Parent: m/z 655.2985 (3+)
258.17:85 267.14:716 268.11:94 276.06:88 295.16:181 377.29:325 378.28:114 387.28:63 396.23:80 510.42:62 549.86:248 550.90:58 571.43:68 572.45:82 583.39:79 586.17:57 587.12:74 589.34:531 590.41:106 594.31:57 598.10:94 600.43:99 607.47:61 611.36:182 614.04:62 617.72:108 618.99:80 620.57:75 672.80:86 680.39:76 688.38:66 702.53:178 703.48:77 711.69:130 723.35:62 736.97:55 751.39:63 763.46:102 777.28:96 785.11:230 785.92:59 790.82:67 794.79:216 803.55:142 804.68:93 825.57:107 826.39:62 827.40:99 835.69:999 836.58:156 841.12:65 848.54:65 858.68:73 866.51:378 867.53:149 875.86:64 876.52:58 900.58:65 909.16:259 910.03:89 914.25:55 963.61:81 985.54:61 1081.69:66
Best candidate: no confident match
Observed mass: 1962.874 Da

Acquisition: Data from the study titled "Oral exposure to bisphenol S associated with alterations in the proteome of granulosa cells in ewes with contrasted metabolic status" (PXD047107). The sample comes from Ovis aries. Sample conditions: strain: Ile-de-France; material: granulosa cells from preovulatory follicles; fraction: gel band 3. The protease here was trypsin. What were the spectra measured on? LTQ Orbitrap Velos. Fragment tolerance: 0.5 m/z.